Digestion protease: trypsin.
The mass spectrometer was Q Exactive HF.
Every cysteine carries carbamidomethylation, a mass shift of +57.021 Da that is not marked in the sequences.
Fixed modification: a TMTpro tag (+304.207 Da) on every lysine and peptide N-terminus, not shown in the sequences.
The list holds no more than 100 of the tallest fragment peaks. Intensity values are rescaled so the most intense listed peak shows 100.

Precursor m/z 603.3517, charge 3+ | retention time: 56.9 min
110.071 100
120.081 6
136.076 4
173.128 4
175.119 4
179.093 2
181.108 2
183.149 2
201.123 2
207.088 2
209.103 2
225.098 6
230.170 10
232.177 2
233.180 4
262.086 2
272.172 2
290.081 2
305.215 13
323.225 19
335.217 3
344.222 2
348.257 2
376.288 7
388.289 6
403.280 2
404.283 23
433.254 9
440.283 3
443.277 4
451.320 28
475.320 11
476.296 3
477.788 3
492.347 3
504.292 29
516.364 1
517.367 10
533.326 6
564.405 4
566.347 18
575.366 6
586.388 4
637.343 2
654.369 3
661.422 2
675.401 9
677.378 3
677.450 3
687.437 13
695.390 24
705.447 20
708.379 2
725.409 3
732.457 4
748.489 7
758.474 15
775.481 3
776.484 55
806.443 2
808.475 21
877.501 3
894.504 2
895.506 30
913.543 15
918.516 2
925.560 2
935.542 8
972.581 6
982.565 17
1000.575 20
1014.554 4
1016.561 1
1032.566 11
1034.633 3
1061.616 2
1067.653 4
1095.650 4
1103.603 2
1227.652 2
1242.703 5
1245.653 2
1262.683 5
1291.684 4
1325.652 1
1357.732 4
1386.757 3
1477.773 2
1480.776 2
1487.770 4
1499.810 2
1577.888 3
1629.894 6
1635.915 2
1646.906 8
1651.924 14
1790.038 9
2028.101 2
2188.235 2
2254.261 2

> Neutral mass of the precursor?
First m/z − 1.00728, then × 3: 1807.033 Da.

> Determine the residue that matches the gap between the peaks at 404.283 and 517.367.
Taking the difference yields 113.084, in agreement with leucine or isoleucine (L/I), residue mass 113.084.

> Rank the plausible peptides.
VISTAHSLEDK 99%

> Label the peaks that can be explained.
- 451.320: y1
- 566.347: y2
- 695.390: y3
- 808.475: y4
- 895.506: y5
- 1032.566: y6
- 1103.603: y7
- 1291.684: y9
- 404.283: b1
- 517.367: b2
- 705.447: b4
- 776.484: b5
- 913.543: b6
- 1000.575: b7
- 1242.703: b9
- 1357.732: b10
- 677.378: y3-H2O
- 877.501: y5-H2O
- 1014.554: y6-H2O
- 637.343: y9-H2O 2+
- 1386.757: y10-H2O
- 586.388: b3-H2O
- 687.437: b4-H2O
- 758.474: b5-H2O
- 982.565: b7-H2O
- 1095.650: b8-H2O
- 376.288: a1
- 677.450: a4
- 748.489: a5
- 972.581: a7
- 173.128: IS-CO internal
- 181.108: AH-CO internal
- 201.123: IS internal
- 207.088: HS-H2O internal
- 209.103: AH internal
- 225.098: HS internal
- 110.071: imm. H
- 305.215: whole tag